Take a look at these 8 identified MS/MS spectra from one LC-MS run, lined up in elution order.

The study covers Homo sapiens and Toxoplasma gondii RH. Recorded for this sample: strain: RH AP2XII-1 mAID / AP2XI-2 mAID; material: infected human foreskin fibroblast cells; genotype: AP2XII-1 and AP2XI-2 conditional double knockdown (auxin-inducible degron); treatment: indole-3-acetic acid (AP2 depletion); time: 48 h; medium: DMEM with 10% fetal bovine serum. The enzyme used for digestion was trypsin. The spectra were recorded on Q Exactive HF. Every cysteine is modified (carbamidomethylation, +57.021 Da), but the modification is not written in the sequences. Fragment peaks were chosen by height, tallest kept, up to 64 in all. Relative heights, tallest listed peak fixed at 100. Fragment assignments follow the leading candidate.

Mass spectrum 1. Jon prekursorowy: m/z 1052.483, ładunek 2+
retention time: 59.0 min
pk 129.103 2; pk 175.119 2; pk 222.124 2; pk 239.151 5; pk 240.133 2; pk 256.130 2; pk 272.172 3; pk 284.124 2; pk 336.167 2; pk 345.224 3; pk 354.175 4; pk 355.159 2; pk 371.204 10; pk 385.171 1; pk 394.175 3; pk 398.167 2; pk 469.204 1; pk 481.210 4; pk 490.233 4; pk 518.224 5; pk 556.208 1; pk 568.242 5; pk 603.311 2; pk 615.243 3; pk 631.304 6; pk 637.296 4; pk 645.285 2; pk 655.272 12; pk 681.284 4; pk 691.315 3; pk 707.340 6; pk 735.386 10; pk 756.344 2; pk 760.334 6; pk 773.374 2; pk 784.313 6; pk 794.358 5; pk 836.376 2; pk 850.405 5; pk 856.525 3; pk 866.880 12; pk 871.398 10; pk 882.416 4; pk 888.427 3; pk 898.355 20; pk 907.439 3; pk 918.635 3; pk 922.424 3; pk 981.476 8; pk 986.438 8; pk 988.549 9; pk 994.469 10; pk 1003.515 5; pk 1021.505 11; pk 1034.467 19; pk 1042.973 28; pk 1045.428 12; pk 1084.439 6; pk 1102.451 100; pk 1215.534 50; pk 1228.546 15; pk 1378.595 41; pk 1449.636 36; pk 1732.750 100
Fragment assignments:
- y3, 394.175
- y4, 481.210
- y5, 568.242
- y6, 655.272
- y7, 784.313
- y8, 898.355
- y9, 1045.428
- y10, 1102.451
- y11, 1215.534
- y12, 1378.595
- y13, 1449.636
- y16, 1732.750
- y16++, 866.880
- b3, 371.204
- b8, 888.427
- y1-H2O, 129.103
- y10-H2O, 1084.439
- y12-NH3++, 681.284
- b2-H2O, 239.151
- b2-NH3, 240.133
- b3-NH3, 354.175
- b6-NH3, 637.296
- b8-NH3, 871.398
- precursor-H2O++, 1042.973
- internal PGE, 284.124
- internal PGEA, 355.159
- internal NPGE, 398.167
- internal PGEAY, 518.224
Top candidate: QKNPGEAYIGFNESSSCSK isolated at M+1 (almost certain, 99%)
Mods: only the fixed ones
Residues the ladder does not order: Q1-N3, P4-E6, C17-K19

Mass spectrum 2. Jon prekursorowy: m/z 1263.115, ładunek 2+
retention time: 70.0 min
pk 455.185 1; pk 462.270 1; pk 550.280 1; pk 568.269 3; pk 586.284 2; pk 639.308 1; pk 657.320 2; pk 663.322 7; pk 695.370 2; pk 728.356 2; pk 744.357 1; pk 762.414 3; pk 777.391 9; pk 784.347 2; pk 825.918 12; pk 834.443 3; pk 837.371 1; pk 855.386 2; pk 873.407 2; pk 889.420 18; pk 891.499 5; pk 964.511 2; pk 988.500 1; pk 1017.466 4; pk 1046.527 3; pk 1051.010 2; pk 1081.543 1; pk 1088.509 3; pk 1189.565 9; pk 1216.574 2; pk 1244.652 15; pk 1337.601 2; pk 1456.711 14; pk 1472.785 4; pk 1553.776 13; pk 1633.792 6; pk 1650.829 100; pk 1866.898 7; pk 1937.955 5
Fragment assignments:
- y5, 663.322
- y7, 889.420
- y8, 1017.466
- y9, 1088.509
- y10, 1189.565
- y13, 1456.711
- y14, 1553.776
- y14++, 777.391
- y15, 1650.829
- y15++, 825.918
- y17, 1866.898
- y18, 1937.955
- b5, 586.284
- b6, 657.320
- b7, 744.357
- b8, 873.407
- y15-NH3, 1633.792
- b4-H2O, 455.185
- b5-H2O, 568.269
- b6-H2O, 639.308
- b8-H2O, 855.386
- internal PPPGI, 462.270
Top candidate: ETQNLASEPPPGITAQPEPNNYR isolated at M+2 (almost certain, 99%)
Mods: none
Residues the ladder does not order: E1-L5, P11-I13, P17-E18, P19-R23

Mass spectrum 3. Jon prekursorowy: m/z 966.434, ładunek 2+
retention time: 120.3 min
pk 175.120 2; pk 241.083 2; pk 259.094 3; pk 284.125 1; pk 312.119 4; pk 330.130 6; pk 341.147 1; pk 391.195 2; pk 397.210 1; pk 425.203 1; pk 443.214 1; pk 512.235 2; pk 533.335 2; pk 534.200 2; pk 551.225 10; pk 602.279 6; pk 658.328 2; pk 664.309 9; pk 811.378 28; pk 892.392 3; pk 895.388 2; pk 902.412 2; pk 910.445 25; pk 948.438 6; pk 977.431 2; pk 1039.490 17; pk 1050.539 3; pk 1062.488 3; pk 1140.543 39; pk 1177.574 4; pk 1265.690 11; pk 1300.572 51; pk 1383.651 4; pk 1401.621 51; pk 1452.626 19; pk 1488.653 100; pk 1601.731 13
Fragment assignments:
- y1, 175.120
- y3, 391.195
- y4, 551.225
- y5, 664.309
- y6, 811.378
- y7, 910.445
- y8, 1039.490
- y9, 1140.543
- y10, 1300.572
- y11, 1401.621
- y12, 1488.653
- y13, 1601.731
- b2, 259.094
- b3, 330.130
- b4, 443.214
- y4-NH3, 534.200
- b2-H2O, 241.083
- b3-H2O, 312.119
- b4-H2O, 425.203
- b5-H2O, 512.235
Top candidate: EEALSTCTEVFICSER isolated at M+1 (almost certain, 99%)
Mods: only the fixed ones
Residues the ladder does not order: S14-E15

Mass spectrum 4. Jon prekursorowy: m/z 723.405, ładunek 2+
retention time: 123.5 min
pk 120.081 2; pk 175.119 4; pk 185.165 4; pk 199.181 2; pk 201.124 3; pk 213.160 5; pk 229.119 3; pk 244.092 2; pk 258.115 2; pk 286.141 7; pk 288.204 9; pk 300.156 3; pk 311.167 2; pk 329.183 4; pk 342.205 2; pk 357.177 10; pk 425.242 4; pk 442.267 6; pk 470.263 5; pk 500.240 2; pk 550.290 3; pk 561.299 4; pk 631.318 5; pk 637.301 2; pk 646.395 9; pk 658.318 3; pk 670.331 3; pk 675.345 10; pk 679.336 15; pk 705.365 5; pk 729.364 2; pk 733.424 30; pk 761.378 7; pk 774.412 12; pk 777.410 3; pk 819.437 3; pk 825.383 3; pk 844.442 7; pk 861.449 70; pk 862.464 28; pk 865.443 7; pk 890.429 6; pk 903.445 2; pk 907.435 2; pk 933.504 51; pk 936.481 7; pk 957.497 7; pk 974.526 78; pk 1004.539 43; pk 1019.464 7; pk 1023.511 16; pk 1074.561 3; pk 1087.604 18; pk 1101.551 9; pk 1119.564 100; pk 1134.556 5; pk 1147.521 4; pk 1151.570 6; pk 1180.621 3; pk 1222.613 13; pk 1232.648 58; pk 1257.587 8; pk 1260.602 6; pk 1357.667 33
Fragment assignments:
- y1, 175.119
- y2, 288.204
- y6, 646.395
- y7, 733.424
- y8, 862.464
- y9, 933.504
- y10, 1004.539
- y11, 1119.564
- y12, 1232.648
- b2, 213.160
- y11-H2O, 1101.551
- a2, 185.165
- internal ID-CO, 201.124
- internal ID, 229.119
- internal IDA, 300.156
- internal LID, 342.205
Top candidate: VLIDAAESGSTLLR isolated at M+1 (almost certain, 99%)
Mods: none
Residues the ladder does not order: V1-L2, G9-L12

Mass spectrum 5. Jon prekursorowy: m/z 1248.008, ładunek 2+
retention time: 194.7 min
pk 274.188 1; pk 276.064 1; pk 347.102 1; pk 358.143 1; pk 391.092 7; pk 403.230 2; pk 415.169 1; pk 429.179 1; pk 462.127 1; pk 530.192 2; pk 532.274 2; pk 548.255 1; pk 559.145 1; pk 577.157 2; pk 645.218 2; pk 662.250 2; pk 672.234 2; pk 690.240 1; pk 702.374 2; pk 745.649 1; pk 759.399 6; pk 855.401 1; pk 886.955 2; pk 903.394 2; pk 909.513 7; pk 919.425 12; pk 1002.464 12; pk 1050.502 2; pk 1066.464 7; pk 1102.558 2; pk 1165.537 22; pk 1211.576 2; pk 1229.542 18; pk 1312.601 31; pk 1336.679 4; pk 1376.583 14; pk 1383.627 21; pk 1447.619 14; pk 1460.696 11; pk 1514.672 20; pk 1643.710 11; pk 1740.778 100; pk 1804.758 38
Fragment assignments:
- y2, 274.188
- y3, 403.230
- y4, 532.274
- y6, 702.374
- y7, 759.399
- y8, 919.425
- y9, 1066.464
- y10, 1229.542
- y11, 1376.583
- y12, 1447.619
- y15, 1804.758
- b3, 347.102
- b4, 462.127
- b5, 577.157
- b6, 690.240
- y9-CH4SO, 1002.464
- y10-CH4SO, 1165.537
- y11-CH4SO, 1312.601
- y12-CH4SO, 1383.627
- y13-CH4SO, 1514.672
- y14-CH4SO, 1643.710
- y15-CH4SO, 1740.778
- b5-H2O, 559.145
- b6-H2O, 672.234
- internal PEM, 358.143
- internal CDD, 391.092
- internal PEMA, 429.179
Top candidate: GECDDLPEMAFYM[+15.9949]CGGLEEVR isolated at M+1 (almost certain, 99%)
Mods: oxidation on M13
Residues the ladder does not order: G1-C3, P7-M9, G16-L17, V20-R21

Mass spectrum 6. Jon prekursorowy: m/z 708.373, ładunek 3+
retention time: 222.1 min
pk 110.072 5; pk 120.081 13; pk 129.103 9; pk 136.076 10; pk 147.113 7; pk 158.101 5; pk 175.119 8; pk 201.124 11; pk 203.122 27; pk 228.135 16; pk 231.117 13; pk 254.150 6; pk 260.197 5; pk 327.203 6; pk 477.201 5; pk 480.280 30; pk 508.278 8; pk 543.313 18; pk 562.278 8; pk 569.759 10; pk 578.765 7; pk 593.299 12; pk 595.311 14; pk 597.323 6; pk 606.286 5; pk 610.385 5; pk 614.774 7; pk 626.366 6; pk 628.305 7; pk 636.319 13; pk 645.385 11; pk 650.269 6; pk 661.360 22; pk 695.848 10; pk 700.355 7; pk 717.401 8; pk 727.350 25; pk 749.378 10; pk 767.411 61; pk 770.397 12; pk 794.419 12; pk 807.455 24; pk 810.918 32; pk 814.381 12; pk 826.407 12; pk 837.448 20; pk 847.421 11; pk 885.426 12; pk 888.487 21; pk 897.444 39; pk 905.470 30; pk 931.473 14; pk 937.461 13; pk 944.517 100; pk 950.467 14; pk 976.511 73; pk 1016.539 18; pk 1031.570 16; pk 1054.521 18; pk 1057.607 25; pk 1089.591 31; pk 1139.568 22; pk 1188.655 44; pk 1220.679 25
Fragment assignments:
- y1, 147.113
- y2, 260.197
- y4, 480.280
- y5, 595.311
- y7, 807.455
- y8, 944.517
- y9, 1057.607
- y10, 1220.679
- y11++, 661.360
- y13++, 767.411
- y14++, 810.918
- b2, 231.117
- y1-H2O, 129.103
- a2, 203.122
- internal PDTY, 477.201
- imm(H), 110.072
- imm(Y), 136.076
Top candidate: MVVTASPDTYLHVIDYGLK isolated at M+1 (almost certain, 99%)
Mods: none
Residues the ladder does not order: M1-V2, V3-A5, P7-D8, V13-I14, Y16-G17

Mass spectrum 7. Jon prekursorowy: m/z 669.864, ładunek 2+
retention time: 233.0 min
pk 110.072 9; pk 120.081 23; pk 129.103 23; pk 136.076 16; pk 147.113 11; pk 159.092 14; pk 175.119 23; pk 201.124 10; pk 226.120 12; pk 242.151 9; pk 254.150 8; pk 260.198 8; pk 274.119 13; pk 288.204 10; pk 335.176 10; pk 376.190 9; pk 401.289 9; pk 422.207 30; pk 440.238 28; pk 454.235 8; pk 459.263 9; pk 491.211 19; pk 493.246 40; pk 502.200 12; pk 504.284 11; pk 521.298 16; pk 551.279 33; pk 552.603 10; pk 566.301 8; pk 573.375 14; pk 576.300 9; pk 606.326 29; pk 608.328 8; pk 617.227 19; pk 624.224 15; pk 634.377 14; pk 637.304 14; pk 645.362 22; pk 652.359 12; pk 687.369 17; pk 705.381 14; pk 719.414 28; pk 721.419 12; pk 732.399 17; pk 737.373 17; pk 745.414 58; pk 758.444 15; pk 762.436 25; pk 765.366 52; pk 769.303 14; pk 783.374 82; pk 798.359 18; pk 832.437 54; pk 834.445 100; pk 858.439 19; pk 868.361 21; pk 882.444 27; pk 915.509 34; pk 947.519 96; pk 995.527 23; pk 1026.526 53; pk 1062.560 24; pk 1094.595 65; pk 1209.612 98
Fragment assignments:
- y1, 147.113
- y3, 335.176
- y4, 422.207
- y5, 493.246
- y6, 606.326
- y7, 719.414
- y8, 834.445
- y9, 947.519
- y10, 1094.595
- y11, 1209.612
- b4, 504.284
- b6, 732.399
- y1-H2O, 129.103
- b2-H2O, 226.120
- internal DFL, 376.190
- imm(F), 120.081
Top candidate: KDFLDIIASGMK isolated at M+1 (almost certain, 99%)
Mods: none
Residues the ladder does not order: G10-M11

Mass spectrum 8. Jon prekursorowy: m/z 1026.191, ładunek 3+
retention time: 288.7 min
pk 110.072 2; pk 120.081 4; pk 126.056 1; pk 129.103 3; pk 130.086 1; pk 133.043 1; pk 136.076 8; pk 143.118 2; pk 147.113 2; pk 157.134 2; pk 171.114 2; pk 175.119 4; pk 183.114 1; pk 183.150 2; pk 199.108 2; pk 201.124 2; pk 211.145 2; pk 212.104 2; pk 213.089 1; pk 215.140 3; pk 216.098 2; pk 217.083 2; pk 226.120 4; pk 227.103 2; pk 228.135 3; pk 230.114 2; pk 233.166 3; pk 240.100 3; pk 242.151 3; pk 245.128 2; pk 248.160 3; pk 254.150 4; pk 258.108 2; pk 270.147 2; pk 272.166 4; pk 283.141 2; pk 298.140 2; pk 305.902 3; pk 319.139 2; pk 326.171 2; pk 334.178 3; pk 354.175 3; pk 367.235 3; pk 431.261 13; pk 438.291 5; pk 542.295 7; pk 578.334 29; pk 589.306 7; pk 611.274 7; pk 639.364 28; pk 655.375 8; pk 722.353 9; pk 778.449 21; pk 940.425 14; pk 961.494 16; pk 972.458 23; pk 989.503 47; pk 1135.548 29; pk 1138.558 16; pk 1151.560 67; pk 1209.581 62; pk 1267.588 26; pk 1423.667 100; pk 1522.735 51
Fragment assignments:
- y1, 147.113
- y4, 431.261
- y5, 578.334
- y7, 778.449
- y10, 1151.560
- y13, 1423.667
- y14, 1522.735
- b5, 542.295
- b6, 655.375
- b9, 989.503
- y1-H2O, 129.103
- y1-NH3, 130.086
- b10-NH3, 1135.548
- a2, 157.134
- internal IG-CO, 143.118
- internal IG, 171.114
- internal SI-H2O, 183.114
- internal SI, 201.124
- internal TQ-H2O, 212.104
- internal LT, 215.140
- internal SQ, 216.098
- internal ES, 217.083
- internal NL, 228.135
- internal TQ, 230.114
- internal QI, 242.151
- internal FGN, 319.139
- imm(F), 120.081
- imm(Y), 136.076
Top candidate: ALTQQIGNYYSTLVVGSQDEESIFGNLK isolated at M+2 (highly likely, 90%)
Mods: none
Residues the ladder does not order: A1-Q5, G7-Y9, Y10-V14, G16-Q18, D19-E21, S22-I23, G25-L27